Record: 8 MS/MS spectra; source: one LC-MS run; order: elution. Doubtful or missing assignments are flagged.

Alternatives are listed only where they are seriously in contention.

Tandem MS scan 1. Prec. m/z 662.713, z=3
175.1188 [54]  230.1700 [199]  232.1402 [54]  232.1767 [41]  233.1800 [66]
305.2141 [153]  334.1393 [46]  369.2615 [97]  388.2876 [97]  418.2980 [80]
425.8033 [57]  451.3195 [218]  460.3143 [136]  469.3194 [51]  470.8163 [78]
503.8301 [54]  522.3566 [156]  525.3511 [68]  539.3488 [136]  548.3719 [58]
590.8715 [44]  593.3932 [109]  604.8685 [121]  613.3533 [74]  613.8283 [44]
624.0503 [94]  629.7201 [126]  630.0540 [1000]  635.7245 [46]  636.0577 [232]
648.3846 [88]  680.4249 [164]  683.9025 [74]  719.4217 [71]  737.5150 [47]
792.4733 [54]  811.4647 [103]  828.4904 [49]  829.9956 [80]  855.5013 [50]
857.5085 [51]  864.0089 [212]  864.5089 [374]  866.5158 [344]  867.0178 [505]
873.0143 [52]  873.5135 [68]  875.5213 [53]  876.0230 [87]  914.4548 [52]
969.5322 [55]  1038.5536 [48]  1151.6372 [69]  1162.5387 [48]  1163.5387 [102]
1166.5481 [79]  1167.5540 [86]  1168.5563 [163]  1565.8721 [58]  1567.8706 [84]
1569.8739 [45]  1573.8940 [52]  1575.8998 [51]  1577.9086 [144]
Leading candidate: (+304.21)-K(+304.21)LS(+79.97)SAMSAAK(+304.21)
Match confidence: 90%
Lower-ranked matches: (+304.21)-K(+304.21)LSS(+79.97)AMSAAK(+304.21) 5%
Same sequence; the site is what is uncertain.
Modifications: a TMTpro tag on the N-terminus, a TMTpro tag on K1, phosphorylation on S3 and a TMTpro tag on K10; Bonds covered: 8 of 9; Taxon: Mus musculus
Fragment ions for the first candidate:
175.1188 [54] [n/a]  230.1700 [199] [n/a]  232.1402 [54] [n/a]  232.1767 [41] [n/a]  233.1800 [66] [n/a]
305.2141 [153] [tag ion]  334.1393 [46] [n/a]  369.2615 [97] [b1²⁺]  388.2876 [97] [n/a]  418.2980 [80] [n/a]
425.8033 [57] [b2²⁺]  451.3195 [218] [y1]  460.3143 [136] [b3-H3PO4²⁺]  469.3194 [51] [n/a]  470.8163 [78] [n/a]
503.8301 [54] [b4-H3PO4²⁺]  522.3566 [156] [y2]  525.3511 [68] [n/a]  539.3488 [136] [b5-H3PO4²⁺]  548.3719 [58] [n/a]
590.8715 [44] [n/a]  593.3932 [109] [y3]  604.8685 [121] [b6-H3PO4²⁺]  613.3533 [74] [n/a]  613.8283 [44] [n/a]
624.0503 [94] [n/a]  629.7201 [126] [n/a]  630.0540 [1000] [precursor-H3PO4³⁺]  635.7245 [46] [n/a]  636.0577 [232] [n/a]
648.3846 [88] [b7-H3PO4²⁺]  680.4249 [164] [y4]  683.9025 [74] [b8-H3PO4²⁺]  719.4217 [71] [b9-H3PO4²⁺]  737.5150 [47] [b1]
792.4733 [54] [n/a]  811.4647 [103] [y5]  828.4904 [49] [n/a]  829.9956 [80] [n/a]  855.5013 [50] [n/a]
857.5085 [51] [n/a]  864.0089 [212] [n/a]  864.5089 [374] [n/a]  866.5158 [344] [n/a]  867.0178 [505] [n/a]
873.0143 [52] [n/a]  873.5135 [68] [n/a]  875.5213 [53] [n/a]  876.0230 [87] [n/a]  914.4548 [52] [n/a]
969.5322 [55] [y7]  1038.5536 [48] [y8-H3PO4]  1151.6372 [69] [y9-H3PO4]  1162.5387 [48] [n/a]  1163.5387 [102] [n/a]
1166.5481 [79] [n/a]  1167.5540 [86] [n/a]  1168.5563 [163] [n/a]  1565.8721 [58] [n/a]  1567.8706 [84] [n/a]
1569.8739 [45] [n/a]  1573.8940 [52] [n/a]  1575.8998 [51] [n/a]  1577.9086 [144] [n/a]

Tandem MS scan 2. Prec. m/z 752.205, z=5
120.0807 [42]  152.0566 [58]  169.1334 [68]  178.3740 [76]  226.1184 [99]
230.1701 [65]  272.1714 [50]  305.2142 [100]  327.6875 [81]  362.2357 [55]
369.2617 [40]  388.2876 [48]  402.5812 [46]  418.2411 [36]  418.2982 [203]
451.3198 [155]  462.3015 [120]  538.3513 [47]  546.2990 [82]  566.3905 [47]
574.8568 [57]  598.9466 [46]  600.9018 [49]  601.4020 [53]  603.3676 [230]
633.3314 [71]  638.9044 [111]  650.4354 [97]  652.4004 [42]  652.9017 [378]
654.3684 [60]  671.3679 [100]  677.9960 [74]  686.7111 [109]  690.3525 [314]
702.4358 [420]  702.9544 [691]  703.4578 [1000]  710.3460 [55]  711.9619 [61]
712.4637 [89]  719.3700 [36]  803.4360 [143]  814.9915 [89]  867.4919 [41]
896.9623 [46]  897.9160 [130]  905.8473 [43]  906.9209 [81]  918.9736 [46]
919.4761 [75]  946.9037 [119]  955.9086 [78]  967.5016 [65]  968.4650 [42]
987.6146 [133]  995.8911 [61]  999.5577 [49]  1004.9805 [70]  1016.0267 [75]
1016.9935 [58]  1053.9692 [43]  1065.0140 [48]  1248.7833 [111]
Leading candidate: (+304.21)-K(+304.21)WPQGVVPQPPPSTPATTEITTT(+79.97)PERPR
Match confidence: 30%
Lower-ranked matches: (+304.21)-K(+304.21)WPQGVVPQPPPST(+79.97)PATTEITTTPERPR 15%; (+304.21)-K(+304.21)WPQGVVPQPPPS(+79.97)TPATTEITTTPERPR 15%; (+304.21)-K(+304.21)WPQGVVPQPPPSTPATTEITT(+79.97)TPERPR 10%
Same sequence; the site is what is uncertain.
Fragment ions for the first candidate:
120.0807 [42] [n/a]  152.0566 [58] [n/a]  169.1334 [68] [n/a]  178.3740 [76] [n/a]  226.1184 [99] [n/a]
230.1701 [65] [n/a]  272.1714 [50] [y2]  305.2142 [100] [tag ion]  327.6875 [81] [y5²⁺]  362.2357 [55] [n/a]
369.2617 [40] [b1²⁺]  388.2876 [48] [n/a]  402.5812 [46] [n/a]  418.2411 [36] [n/a]  418.2982 [203] [n/a]
451.3198 [155] [n/a]  462.3015 [120] [b2²⁺]  538.3513 [47] [n/a]  546.2990 [82] [n/a]  566.3905 [47] [n/a]
574.8568 [57] [b4²⁺]  598.9466 [46] [n/a]  600.9018 [49] [n/a]  601.4020 [53] [n/a]  603.3676 [230] [b5²⁺]
633.3314 [71] [n/a]  638.9044 [111] [n/a]  650.4354 [97] [n/a]  652.4004 [42] [n/a]  652.9017 [378] [b6²⁺]
654.3684 [60] [y5]  671.3679 [100] [n/a]  677.9960 [74] [y18³⁺]  686.7111 [109] [n/a]  690.3525 [314] [n/a]
702.4358 [420] [b7²⁺]  702.9544 [691] [n/a]  703.4578 [1000] [n/a]  710.3460 [55] [y19³⁺]  711.9619 [61] [n/a]
712.4637 [89] [n/a]  719.3700 [36] [n/a]  803.4360 [143] [n/a]  814.9915 [89] [b9²⁺]  867.4919 [41] [n/a]
896.9623 [46] [n/a]  897.9160 [130] [n/a]  905.8473 [43] [n/a]  906.9209 [81] [n/a]  918.9736 [46] [y17-H3PO4²⁺]
919.4761 [75] [y17-H3PO4²⁺ M+1]  946.9037 [119] [n/a]  955.9086 [78] [n/a]  967.5016 [65] [y18-H3PO4²⁺]  968.4650 [42] [n/a]
987.6146 [133] [n/a]  995.8911 [61] [n/a]  999.5577 [49] [n/a]  1004.9805 [70] [n/a]  1016.0267 [75] [y19-H3PO4²⁺]
1016.9935 [58] [n/a]  1053.9692 [43] [n/a]  1065.0140 [48] [y19²⁺]  1248.7833 [111] [n/a]

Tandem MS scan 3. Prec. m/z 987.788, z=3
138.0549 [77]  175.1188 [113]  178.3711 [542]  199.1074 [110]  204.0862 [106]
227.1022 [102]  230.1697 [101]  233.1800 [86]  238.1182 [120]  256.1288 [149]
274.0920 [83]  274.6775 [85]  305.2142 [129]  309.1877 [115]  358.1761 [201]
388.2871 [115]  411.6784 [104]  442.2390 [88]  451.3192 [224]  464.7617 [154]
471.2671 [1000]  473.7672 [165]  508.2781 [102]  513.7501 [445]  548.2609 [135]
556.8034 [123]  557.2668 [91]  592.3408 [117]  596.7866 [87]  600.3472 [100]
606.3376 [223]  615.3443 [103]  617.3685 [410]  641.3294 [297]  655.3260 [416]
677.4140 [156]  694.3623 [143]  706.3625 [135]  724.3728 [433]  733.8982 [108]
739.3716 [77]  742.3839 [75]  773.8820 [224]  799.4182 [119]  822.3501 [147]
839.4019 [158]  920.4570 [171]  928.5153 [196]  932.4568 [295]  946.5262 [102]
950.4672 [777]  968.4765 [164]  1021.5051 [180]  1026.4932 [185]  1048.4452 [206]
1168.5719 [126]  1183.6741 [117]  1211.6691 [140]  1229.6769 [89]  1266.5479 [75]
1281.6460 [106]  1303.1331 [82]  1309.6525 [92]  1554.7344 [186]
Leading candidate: (+304.21)-SRS(+79.97)PVDSPVPASMFAPEPSS(+79.97)PGAAR
Match confidence: 85%
Lower-ranked matches: (+304.21)-S(+79.97)RSPVDSPVPASMFAPEPSS(+79.97)PGAAR 5%; (+304.21)-SRS(+79.97)PVDSPVPASMFAPEPS(+79.97)SPGAAR 5%
Same sequence; the site is what is uncertain.
Modifications: a TMTpro tag on the N-terminus, phosphorylation on S3 and phosphorylation on S20; Bonds covered: 11 of 24; Taxon: Mus musculus
Fragment ions for the first candidate:
138.0549 [77] [n/a]  175.1188 [113] [y1]  178.3711 [542] [n/a]  199.1074 [110] [internal PE-CO]  204.0862 [106] [n/a]
227.1022 [102] [internal PE]  230.1697 [101] [n/a]  233.1800 [86] [n/a]  238.1182 [120] [internal PAS-H2O]  256.1288 [149] [internal PAS]
274.0920 [83] [n/a]  274.6775 [85] [b2²⁺]  305.2142 [129] [tag ion]  309.1877 [115] [b3-H3PO4²⁺]  358.1761 [201] [b3²⁺]
388.2871 [115] [n/a]  411.6784 [104] [y8²⁺]  442.2390 [88] [n/a]  451.3192 [224] [n/a]  464.7617 [154] [b6-H3PO4²⁺]
471.2671 [1000] [y5]  473.7672 [165] [n/a]  508.2781 [102] [b7-H3PO4²⁺]  513.7501 [445] [b6²⁺]  548.2609 [135] [b7-H2O²⁺]
556.8034 [123] [b8-H3PO4²⁺]  557.2668 [91] [b7²⁺]  592.3408 [117] [n/a]  596.7866 [87] [b8-H2O²⁺]  600.3472 [100] [n/a]
606.3376 [223] [b9-H3PO4²⁺]  615.3443 [103] [n/a]  617.3685 [410] [b3-H3PO4]  641.3294 [297] [n/a]  655.3260 [416] [b9²⁺]
677.4140 [156] [n/a]  694.3623 [143] [n/a]  706.3625 [135] [n/a]  724.3728 [433] [y8-H3PO4]  733.8982 [108] [b12-H3PO4²⁺]
739.3716 [77] [b11²⁺]  742.3839 [75] [n/a]  773.8820 [224] [b12-H2O²⁺]  799.4182 [119] [b13-H3PO4²⁺]  822.3501 [147] [y8]
839.4019 [158] [b13-H2O²⁺]  920.4570 [171] [n/a]  928.5153 [196] [b6-H3PO4]  932.4568 [295] [n/a]  946.5262 [102] [n/a]
950.4672 [777] [y10-H3PO4]  968.4765 [164] [n/a]  1021.5051 [180] [y11-H3PO4]  1026.4932 [185] [b6]  1048.4452 [206] [y10]
1168.5719 [126] [y12-H3PO4]  1183.6741 [117] [n/a]  1211.6691 [140] [b9-H3PO4]  1229.6769 [89] [n/a]  1266.5479 [75] [y12]
1281.6460 [106] [a9]  1303.1331 [82] [n/a]  1309.6525 [92] [b9]  1554.7344 [186] [y16-H3PO4]

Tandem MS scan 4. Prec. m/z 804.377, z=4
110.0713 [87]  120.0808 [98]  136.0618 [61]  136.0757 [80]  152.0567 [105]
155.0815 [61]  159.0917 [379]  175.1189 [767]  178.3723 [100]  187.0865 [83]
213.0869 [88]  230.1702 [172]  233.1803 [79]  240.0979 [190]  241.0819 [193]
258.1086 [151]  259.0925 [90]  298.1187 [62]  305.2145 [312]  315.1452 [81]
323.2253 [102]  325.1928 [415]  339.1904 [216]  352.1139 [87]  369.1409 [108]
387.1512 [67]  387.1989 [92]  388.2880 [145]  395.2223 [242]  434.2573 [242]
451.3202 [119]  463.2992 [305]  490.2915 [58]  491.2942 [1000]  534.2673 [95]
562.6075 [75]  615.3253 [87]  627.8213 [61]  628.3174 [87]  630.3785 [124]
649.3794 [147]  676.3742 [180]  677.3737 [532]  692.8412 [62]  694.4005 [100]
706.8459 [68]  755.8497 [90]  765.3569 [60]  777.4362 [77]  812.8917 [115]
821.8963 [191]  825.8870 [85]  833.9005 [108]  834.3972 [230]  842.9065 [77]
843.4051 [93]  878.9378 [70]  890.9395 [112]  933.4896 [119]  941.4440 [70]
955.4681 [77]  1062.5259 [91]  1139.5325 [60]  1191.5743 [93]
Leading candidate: (+304.21)-WWQQEEQLGPEES(+79.97)REEVRFPDR
Match confidence: 90%
Modifications: a TMTpro tag on the N-terminus and phosphorylation on S13; Bonds covered: 9 of 21; Taxon: Mus musculus
Fragment ions:
110.0713 [87] [n/a]  120.0808 [98] [imm(F)]  136.0618 [61] [n/a]  136.0757 [80] [n/a]  152.0567 [105] [n/a]
155.0815 [61] [internal GP]  159.0917 [379] [imm(W)]  175.1189 [767] [y1]  178.3723 [100] [n/a]  187.0865 [83] [n/a]
213.0869 [88] [internal PD]  230.1702 [172] [n/a]  233.1803 [79] [n/a]  240.0979 [190] [internal QE-H2O]  241.0819 [193] [internal EE-H2O]
258.1086 [151] [internal QE]  259.0925 [90] [internal EE]  298.1187 [62] [n/a]  305.2145 [312] [tag ion]  315.1452 [81] [internal WQ]
323.2253 [102] [n/a]  325.1928 [415] [n/a]  339.1904 [216] [n/a]  352.1139 [87] [n/a]  369.1409 [108] [internal QEE-H2O]
387.1512 [67] [internal QEE]  387.1989 [92] [y3]  388.2880 [145] [n/a]  395.2223 [242] [y6²⁺]  434.2573 [242] [n/a]
451.3202 [119] [n/a]  463.2992 [305] [a1]  490.2915 [58] [n/a]  491.2942 [1000] [b1]  534.2673 [95] [y4]
562.6075 [75] [n/a]  615.3253 [87] [n/a]  627.8213 [61] [n/a]  628.3174 [87] [n/a]  630.3785 [124] [n/a]
649.3794 [147] [a2]  676.3742 [180] [n/a]  677.3737 [532] [b2]  692.8412 [62] [n/a]  694.4005 [100] [n/a]
706.8459 [68] [n/a]  755.8497 [90] [n/a]  765.3569 [60] [n/a]  777.4362 [77] [a3]  812.8917 [115] [n/a]
821.8963 [191] [n/a]  825.8870 [85] [n/a]  833.9005 [108] [n/a]  834.3972 [230] [n/a]  842.9065 [77] [y14-H3PO4²⁺]
843.4051 [93] [y14-H3PO4²⁺ M+1]  878.9378 [70] [n/a]  890.9395 [112] [n/a]  933.4896 [119] [b4]  941.4440 [70] [n/a]
955.4681 [77] [n/a]  1062.5259 [91] [b5]  1139.5325 [60] [n/a]  1191.5743 [93] [b6]

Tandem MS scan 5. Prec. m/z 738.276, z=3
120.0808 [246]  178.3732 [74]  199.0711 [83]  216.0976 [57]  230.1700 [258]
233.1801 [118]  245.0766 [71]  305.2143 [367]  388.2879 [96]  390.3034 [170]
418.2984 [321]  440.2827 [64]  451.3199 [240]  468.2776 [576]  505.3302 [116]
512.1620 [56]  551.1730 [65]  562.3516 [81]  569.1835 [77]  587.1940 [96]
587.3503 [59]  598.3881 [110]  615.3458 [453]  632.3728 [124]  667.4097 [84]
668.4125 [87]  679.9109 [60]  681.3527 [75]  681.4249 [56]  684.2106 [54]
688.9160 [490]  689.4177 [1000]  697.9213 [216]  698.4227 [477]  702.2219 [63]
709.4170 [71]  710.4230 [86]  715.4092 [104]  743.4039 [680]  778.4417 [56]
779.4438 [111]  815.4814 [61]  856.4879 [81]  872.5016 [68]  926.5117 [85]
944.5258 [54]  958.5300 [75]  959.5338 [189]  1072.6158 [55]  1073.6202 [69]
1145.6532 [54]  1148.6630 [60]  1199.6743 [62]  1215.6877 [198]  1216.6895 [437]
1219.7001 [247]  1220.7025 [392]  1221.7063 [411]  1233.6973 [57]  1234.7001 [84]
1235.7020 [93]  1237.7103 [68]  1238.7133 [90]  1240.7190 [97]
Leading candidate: (+304.21)-YFQIS(+79.97)QDEDGSES(+79.97)ED
Match confidence: 45%
Lower-ranked matches: (+304.21)-YFQIS(+79.97)QDEDGS(+79.97)ESED 35%; (+304.21)-YFQISQDEDGS(+79.97)ES(+79.97)ED 10%
Same sequence; the site is what is uncertain.
Taxon: Mus musculus
Fragment ions for the first candidate:
120.0808 [246] [imm(F)]  178.3732 [74] [n/a]  199.0711 [83] [n/a]  216.0976 [57] [n/a]  230.1700 [258] [n/a]
233.1801 [118] [n/a]  245.0766 [71] [y2-H2O]  305.2143 [367] [tag ion]  388.2879 [96] [n/a]  390.3034 [170] [n/a]
418.2984 [321] [n/a]  440.2827 [64] [a1]  451.3199 [240] [n/a]  468.2776 [576] [b1]  505.3302 [116] [n/a]
512.1620 [56] [n/a]  551.1730 [65] [n/a]  562.3516 [81] [n/a]  569.1835 [77] [n/a]  587.1940 [96] [n/a]
587.3503 [59] [a2]  598.3881 [110] [n/a]  615.3458 [453] [b2]  632.3728 [124] [n/a]  667.4097 [84] [n/a]
668.4125 [87] [n/a]  679.9109 [60] [n/a]  681.3527 [75] [n/a]  681.4249 [56] [n/a]  684.2106 [54] [n/a]
688.9160 [490] [n/a]  689.4177 [1000] [n/a]  697.9213 [216] [n/a]  698.4227 [477] [n/a]  702.2219 [63] [n/a]
709.4170 [71] [n/a]  710.4230 [86] [n/a]  715.4092 [104] [a3]  743.4039 [680] [b3]  778.4417 [56] [n/a]
779.4438 [111] [n/a]  815.4814 [61] [n/a]  856.4879 [81] [b4]  872.5016 [68] [n/a]  926.5117 [85] [n/a]
944.5258 [54] [n/a]  958.5300 [75] [n/a]  959.5338 [189] [n/a]  1072.6158 [55] [n/a]  1073.6202 [69] [n/a]
1145.6532 [54] [n/a]  1148.6630 [60] [n/a]  1199.6743 [62] [n/a]  1215.6877 [198] [n/a]  1216.6895 [437] [n/a]
1219.7001 [247] [n/a]  1220.7025 [392] [n/a]  1221.7063 [411] [n/a]  1233.6973 [57] [n/a]  1234.7001 [84] [n/a]
1235.7020 [93] [n/a]  1237.7103 [68] [n/a]  1238.7133 [90] [n/a]  1240.7190 [97] [n/a]

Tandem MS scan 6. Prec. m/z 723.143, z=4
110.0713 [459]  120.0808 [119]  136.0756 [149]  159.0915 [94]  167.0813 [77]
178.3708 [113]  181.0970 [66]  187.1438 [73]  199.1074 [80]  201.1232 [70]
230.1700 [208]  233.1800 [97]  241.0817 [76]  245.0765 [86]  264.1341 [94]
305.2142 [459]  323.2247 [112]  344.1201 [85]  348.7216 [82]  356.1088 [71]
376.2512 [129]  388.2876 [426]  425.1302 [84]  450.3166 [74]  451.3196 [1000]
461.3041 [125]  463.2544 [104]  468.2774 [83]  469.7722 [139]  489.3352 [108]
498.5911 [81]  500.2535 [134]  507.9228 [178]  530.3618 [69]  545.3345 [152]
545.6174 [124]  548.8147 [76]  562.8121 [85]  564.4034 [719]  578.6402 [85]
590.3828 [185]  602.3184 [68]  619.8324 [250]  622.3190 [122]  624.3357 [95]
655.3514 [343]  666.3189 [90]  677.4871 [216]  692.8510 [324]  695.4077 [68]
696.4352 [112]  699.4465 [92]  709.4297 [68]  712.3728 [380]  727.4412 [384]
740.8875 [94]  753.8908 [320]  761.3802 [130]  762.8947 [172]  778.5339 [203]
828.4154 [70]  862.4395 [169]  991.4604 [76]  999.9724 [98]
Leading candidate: (+304.21)-AITHPNWNANTMNNDLTLLK(+304.21)
Match confidence: 99%
Modifications: a TMTpro tag on the N-terminus and a TMTpro tag on K20; Bonds covered: 16 of 19; Taxon: Mus musculus
Fragment ions:
110.0713 [459] [imm(H)]  120.0808 [119] [n/a]  136.0756 [149] [n/a]  159.0915 [94] [imm(W)]  167.0813 [77] [n/a]
178.3708 [113] [n/a]  181.0970 [66] [n/a]  187.1438 [73] [n/a]  199.1074 [80] [n/a]  201.1232 [70] [n/a]
230.1700 [208] [n/a]  233.1800 [97] [n/a]  241.0817 [76] [n/a]  245.0765 [86] [n/a]  264.1341 [94] [n/a]
305.2142 [459] [tag ion]  323.2247 [112] [n/a]  344.1201 [85] [internal NND]  348.7216 [82] [n/a]  356.1088 [71] [n/a]
376.2512 [129] [b1]  388.2876 [426] [n/a]  425.1302 [84] [n/a]  450.3166 [74] [n/a]  451.3196 [1000] [y1]
461.3041 [125] [n/a]  463.2544 [104] [n/a]  468.2774 [83] [n/a]  469.7722 [139] [b6²⁺]  489.3352 [108] [b2]
498.5911 [81] [n/a]  500.2535 [134] [n/a]  507.9228 [178] [n/a]  530.3618 [69] [n/a]  545.3345 [152] [n/a]
545.6174 [124] [n/a]  548.8147 [76] [n/a]  562.8121 [85] [b7²⁺]  564.4034 [719] [y2]  578.6402 [85] [n/a]
590.3828 [185] [b3]  602.3184 [68] [n/a]  619.8324 [250] [b8²⁺]  622.3190 [122] [n/a]  624.3357 [95] [n/a]
655.3514 [343] [b9²⁺]  666.3189 [90] [n/a]  677.4871 [216] [y3]  692.8510 [324] [n/a]  695.4077 [68] [n/a]
696.4352 [112] [n/a]  699.4465 [92] [a4]  709.4297 [68] [b4-H2O]  712.3728 [380] [b10²⁺]  727.4412 [384] [b4]
740.8875 [94] [n/a]  753.8908 [320] [b11-H2O²⁺]  761.3802 [130] [n/a]  762.8947 [172] [b11²⁺]  778.5339 [203] [y4]
828.4154 [70] [b12²⁺]  862.4395 [169] [n/a]  991.4604 [76] [b15-NH3²⁺]  999.9724 [98] [b15²⁺]

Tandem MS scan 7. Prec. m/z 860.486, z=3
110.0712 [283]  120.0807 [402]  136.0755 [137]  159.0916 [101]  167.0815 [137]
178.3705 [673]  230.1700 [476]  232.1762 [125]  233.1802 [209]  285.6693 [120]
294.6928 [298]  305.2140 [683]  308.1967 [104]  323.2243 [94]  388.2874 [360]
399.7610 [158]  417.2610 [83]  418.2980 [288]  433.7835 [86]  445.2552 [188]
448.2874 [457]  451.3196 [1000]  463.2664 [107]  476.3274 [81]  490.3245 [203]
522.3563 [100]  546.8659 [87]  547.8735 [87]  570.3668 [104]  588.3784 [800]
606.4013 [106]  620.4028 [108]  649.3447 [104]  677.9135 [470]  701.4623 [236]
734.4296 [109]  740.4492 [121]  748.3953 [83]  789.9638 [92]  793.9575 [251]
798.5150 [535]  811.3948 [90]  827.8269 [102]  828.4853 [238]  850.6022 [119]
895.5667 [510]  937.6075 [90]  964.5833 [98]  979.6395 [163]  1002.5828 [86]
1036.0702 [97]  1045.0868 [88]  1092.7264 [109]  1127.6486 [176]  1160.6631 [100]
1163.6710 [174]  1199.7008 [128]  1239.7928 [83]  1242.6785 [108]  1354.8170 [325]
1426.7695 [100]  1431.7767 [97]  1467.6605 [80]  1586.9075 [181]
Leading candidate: (+304.21)-LK(+304.21)ELFDYS(+79.97)PPLHK(+304.21)
Match confidence: 99%
Modifications: a TMTpro tag on the N-terminus, a TMTpro tag on K2, phosphorylation on S8 and a TMTpro tag on K13; Bonds covered: 11 of 12; Taxon: Mus musculus
Fragment ions:
110.0712 [283] [imm(H)]  120.0807 [402] [imm(F)]  136.0755 [137] [imm(Y)]  159.0916 [101] [n/a]  167.0815 [137] [n/a]
178.3705 [673] [n/a]  230.1700 [476] [n/a]  232.1762 [125] [n/a]  233.1802 [209] [n/a]  285.6693 [120] [n/a]
294.6928 [298] [y2²⁺]  305.2140 [683] [tag ion]  308.1967 [104] [internal PPL]  323.2243 [94] [n/a]  388.2874 [360] [n/a]
399.7610 [158] [y4²⁺]  417.2610 [83] [n/a]  418.2980 [288] [b1]  433.7835 [86] [n/a]  445.2552 [188] [internal PPLH]
448.2874 [457] [y5²⁺]  451.3196 [1000] [y1]  463.2664 [107] [n/a]  476.3274 [81] [n/a]  490.3245 [203] [b3²⁺]
522.3563 [100] [n/a]  546.8659 [87] [b4²⁺]  547.8735 [87] [n/a]  570.3668 [104] [y2-H2O]  588.3784 [800] [y2]
606.4013 [106] [n/a]  620.4028 [108] [b5²⁺]  649.3447 [104] [n/a]  677.9135 [470] [b6²⁺]  701.4623 [236] [y3]
734.4296 [109] [n/a]  740.4492 [121] [n/a]  748.3953 [83] [n/a]  789.9638 [92] [n/a]  793.9575 [251] [b8-H3PO4²⁺]
798.5150 [535] [y4]  811.3948 [90] [n/a]  827.8269 [102] [precursor-H3PO4³⁺]  828.4853 [238] [n/a]  850.6022 [119] [b2]
895.5667 [510] [y5]  937.6075 [90] [n/a]  964.5833 [98] [y6-H3PO4]  979.6395 [163] [b3]  1002.5828 [86] [n/a]
1036.0702 [97] [n/a]  1045.0868 [88] [n/a]  1092.7264 [109] [b4]  1127.6486 [176] [y7-H3PO4]  1160.6631 [100] [n/a]
1163.6710 [174] [n/a]  1199.7008 [128] [n/a]  1239.7928 [83] [b5]  1242.6785 [108] [y8-H3PO4]  1354.8170 [325] [b6]
1426.7695 [100] [n/a]  1431.7767 [97] [n/a]  1467.6605 [80] [n/a]  1586.9075 [181] [b8-H3PO4]

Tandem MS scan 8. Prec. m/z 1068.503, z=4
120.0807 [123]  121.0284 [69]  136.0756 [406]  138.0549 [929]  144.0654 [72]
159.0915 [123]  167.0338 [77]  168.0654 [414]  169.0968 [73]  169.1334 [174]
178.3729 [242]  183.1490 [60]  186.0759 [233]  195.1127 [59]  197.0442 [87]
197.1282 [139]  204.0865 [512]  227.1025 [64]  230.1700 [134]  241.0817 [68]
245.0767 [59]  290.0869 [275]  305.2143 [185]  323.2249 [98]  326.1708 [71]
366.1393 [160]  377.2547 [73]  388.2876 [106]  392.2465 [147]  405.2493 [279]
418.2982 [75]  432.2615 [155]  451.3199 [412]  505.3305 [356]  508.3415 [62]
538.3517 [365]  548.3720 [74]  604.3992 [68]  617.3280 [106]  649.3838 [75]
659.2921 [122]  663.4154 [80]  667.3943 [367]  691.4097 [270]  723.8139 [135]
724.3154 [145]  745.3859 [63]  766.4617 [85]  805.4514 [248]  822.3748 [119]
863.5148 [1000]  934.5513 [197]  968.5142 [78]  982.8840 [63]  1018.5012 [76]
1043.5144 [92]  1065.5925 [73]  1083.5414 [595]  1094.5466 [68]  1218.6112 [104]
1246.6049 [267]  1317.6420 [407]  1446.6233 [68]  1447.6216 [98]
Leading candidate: (+304.21)-SLWNYDYAPPPLPDQC(+57.02)LS(+79.97)DDEITMMAPVESK(+304.21)
Match confidence: 60%
Lower-ranked matches: (+304.21)-SLWNYDYAPPPLPDQC(+57.02)LSDDEIT(+79.97)MMAPVESK(+304.21) 35%
Same sequence; the site is what is uncertain.
Taxon: Mus musculus
Fragment ions for the first candidate:
120.0807 [123] [n/a]  121.0284 [69] [n/a]  136.0756 [406] [imm(Y)]  138.0549 [929] [n/a]  144.0654 [72] [n/a]
159.0915 [123] [imm(W)]  167.0338 [77] [n/a]  168.0654 [414] [n/a]  169.0968 [73] [internal AP]  169.1334 [174] [internal PV-CO]
178.3729 [242] [n/a]  183.1490 [60] [n/a]  186.0759 [233] [n/a]  195.1127 [59] [internal PP]  197.0442 [87] [n/a]
197.1282 [139] [internal PV]  204.0865 [512] [n/a]  227.1025 [64] [n/a]  230.1700 [134] [n/a]  241.0817 [68] [n/a]
245.0767 [59] [internal DE]  290.0869 [275] [n/a]  305.2143 [185] [tag ion]  323.2249 [98] [n/a]  326.1708 [71] [internal LPD]
366.1393 [160] [n/a]  377.2547 [73] [n/a]  388.2876 [106] [n/a]  392.2465 [147] [b1]  405.2493 [279] [internal PPPL]
418.2982 [75] [n/a]  432.2615 [155] [y5²⁺]  451.3199 [412] [y1]  505.3305 [356] [b2]  508.3415 [62] [n/a]
538.3517 [365] [y2]  548.3720 [74] [n/a]  604.3992 [68] [n/a]  617.3280 [106] [internal PPPLPD]  649.3838 [75] [y3-H2O]
659.2921 [122] [n/a]  663.4154 [80] [a3]  667.3943 [367] [y3]  691.4097 [270] [b3]  723.8139 [135] [n/a]
724.3154 [145] [n/a]  745.3859 [63] [n/a]  766.4617 [85] [y4]  805.4514 [248] [b4]  822.3748 [119] [n/a]
863.5148 [1000] [y5]  934.5513 [197] [y6]  968.5142 [78] [b5]  982.8840 [63] [n/a]  1018.5012 [76] [n/a]
1043.5144 [92] [n/a]  1065.5925 [73] [y7]  1083.5414 [595] [b6]  1094.5466 [68] [n/a]  1218.6112 [104] [a7]
1246.6049 [267] [b7]  1317.6420 [407] [b8]  1446.6233 [68] [n/a]  1447.6216 [98] [n/a]

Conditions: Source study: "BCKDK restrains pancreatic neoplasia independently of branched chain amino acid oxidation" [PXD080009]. Origin (species): Mus musculus. The sample: material: pancreas tissue; extract: phosphopeptide enrichment (Fe-NTA). Protein cleavage by trypsin. Spectra from Orbitrap Fusion Lumos, fragmentation method HCD.